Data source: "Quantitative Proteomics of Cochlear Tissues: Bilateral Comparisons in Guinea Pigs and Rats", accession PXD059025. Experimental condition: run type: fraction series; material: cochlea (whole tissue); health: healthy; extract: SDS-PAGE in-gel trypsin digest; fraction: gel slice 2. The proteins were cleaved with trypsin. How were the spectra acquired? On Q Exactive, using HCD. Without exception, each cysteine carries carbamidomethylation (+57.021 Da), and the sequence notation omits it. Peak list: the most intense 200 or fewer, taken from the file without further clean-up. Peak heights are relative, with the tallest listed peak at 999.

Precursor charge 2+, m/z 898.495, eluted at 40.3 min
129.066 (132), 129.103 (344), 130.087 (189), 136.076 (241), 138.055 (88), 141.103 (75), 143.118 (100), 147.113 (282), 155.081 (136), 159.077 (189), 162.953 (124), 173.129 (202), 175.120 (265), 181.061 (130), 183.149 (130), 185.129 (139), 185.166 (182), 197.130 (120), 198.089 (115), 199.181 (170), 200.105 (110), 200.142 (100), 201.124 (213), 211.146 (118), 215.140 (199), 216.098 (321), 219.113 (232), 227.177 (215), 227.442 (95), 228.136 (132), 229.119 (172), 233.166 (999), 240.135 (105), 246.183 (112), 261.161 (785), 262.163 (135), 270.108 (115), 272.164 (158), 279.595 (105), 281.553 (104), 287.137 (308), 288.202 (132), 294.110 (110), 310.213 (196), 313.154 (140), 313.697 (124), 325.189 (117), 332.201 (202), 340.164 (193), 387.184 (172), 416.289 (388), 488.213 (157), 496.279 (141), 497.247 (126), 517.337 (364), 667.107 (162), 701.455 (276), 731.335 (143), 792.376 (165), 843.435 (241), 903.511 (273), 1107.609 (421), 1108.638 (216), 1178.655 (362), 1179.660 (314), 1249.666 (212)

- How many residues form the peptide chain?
  The peptide has 18 residues.

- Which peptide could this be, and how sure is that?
  IFASQAAGFSDALTGLVK
ID confidence: 99%

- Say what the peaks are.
  147.113  y1 +K
246.183  y2 +V
416.289  y4 +GL
517.337  y5 +T
701.455  y7 +AL
903.511  y9 +SD
1107.609  y11 +GF
1178.655  y12 +A
1249.666  y13 +A
261.161  b2 +IF
332.201  b3 +A
129.103  y1-H2O
130.087  y1-NH3
233.166  a2
200.105  AAG internal
272.164  LTG internal
287.137  ASQ internal
262.163  b2 isotope
1179.660  y12 isotope

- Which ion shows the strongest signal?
  That peak, m/z 233.166, is a2: the first 2 residues (IF), charge 1+, minus CO.

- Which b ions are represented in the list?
  b2 and b3.

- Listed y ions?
  y1, y2, y4, y5, y7, y9, y11, y12 and y13.

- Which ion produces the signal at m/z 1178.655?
  The ion observed at m/z 1178.655 is y12. It represents the last 12 residues (AGFSDALTGLVK), charge 1+.